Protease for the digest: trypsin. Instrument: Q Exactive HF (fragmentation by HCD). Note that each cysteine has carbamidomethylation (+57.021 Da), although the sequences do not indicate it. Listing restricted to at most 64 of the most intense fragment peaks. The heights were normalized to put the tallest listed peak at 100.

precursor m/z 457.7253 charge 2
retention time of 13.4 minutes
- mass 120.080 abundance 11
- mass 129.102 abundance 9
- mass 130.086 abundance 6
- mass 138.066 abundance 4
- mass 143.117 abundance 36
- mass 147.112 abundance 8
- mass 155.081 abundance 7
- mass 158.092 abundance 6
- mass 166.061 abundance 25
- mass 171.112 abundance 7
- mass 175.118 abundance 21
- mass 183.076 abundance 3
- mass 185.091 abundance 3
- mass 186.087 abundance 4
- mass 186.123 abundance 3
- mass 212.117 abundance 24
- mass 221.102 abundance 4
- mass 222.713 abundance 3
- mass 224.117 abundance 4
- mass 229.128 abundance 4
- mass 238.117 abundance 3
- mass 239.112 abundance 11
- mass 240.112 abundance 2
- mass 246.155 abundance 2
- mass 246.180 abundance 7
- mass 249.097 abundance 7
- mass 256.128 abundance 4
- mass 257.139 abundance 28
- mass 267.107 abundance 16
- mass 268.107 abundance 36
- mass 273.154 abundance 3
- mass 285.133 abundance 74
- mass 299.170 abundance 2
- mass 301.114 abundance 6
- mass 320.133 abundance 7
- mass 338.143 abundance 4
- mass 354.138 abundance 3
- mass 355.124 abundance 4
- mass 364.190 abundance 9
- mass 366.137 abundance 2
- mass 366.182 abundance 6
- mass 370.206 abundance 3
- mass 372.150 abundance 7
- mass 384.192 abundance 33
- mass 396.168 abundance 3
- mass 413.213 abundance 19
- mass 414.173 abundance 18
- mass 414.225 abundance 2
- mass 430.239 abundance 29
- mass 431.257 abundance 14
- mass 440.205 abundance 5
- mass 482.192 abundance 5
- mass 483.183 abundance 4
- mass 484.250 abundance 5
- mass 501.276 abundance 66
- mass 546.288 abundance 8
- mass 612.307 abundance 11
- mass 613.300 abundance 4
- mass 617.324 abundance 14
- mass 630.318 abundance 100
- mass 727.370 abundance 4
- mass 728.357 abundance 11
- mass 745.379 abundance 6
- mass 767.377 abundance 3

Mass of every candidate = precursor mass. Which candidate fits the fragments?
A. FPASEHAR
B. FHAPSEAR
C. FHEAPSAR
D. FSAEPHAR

Answer: C, FHEAPSAR.

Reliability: confident, 99%
Marked peaks: y1 at 175.118 | y2 at 246.155 | y4 at 430.239 | y5 at 501.276 | y6 at 630.318 | y7 at 767.377 | y7²⁺ at 384.192 | b2 at 285.133 | b3 at 414.173 | y1-NH3 at 158.092 | y2-NH3 at 229.128 | y4-NH3 at 413.213 | y5-NH3 at 484.250 | y6-H2O at 612.307 | b3-H2O at 396.168 | a2 at 257.139 | internal-PS at 185.091 | internal-APS-H2O at 238.117 | internal-HE-CO at 239.112 | internal-HE-H2O at 249.097 | internal-APS at 256.128 | internal-HE at 267.107 | internal-HEA-H2O at 320.133 | internal-HEA at 338.143 | immonium F at 120.080
Another precursor seems to contribute: AVQADGQVK, charge 2, m/z 458.25; its peaks: y1 at 147.112 | b2 at 171.112 | y2 at 246.180 | b3 at 299.170 | b4 at 370.206 | y4 at 431.257 | y5 at 546.288 | y6 at 617.324 | y7 at 745.379